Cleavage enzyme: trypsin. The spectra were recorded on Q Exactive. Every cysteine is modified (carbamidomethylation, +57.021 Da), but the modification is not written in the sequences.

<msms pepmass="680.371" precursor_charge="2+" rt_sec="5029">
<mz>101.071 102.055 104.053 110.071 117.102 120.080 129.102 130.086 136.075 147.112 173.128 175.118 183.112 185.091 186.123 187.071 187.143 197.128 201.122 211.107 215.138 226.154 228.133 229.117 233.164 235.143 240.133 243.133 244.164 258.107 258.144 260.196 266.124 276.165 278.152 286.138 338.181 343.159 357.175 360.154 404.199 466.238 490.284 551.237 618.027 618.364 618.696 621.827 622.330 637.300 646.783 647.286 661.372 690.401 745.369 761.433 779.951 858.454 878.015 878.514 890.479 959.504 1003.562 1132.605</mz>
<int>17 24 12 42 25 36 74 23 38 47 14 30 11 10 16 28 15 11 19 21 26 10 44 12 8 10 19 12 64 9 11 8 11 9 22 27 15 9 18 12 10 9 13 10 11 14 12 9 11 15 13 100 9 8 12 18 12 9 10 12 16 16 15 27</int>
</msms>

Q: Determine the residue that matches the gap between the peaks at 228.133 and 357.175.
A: The distance between the peaks is 129.042, which fits the residue mass of glutamate (E), 129.043.

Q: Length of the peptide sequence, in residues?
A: 12 residues long.

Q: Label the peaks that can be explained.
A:
147.112	y1
260.196	y2
490.284	y4
690.401	y6
761.433	y7
890.479	y8
1003.562	y9
1132.605	y10
228.133	b2
357.175	b3
129.102	y1-H2O
130.086	y1-NH3
621.827	y11-H2O(2+)
211.107	b2-NH3
101.071	immonium Q
102.055	immonium E
622.330	y11-H2O(2+) iso1

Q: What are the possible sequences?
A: VQELEASITELK
Posterior probability: 99%

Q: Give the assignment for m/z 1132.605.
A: The identity of the m/z 1132.605 peak is y10: the last 10 residues (ELEASITELK), charge 1+.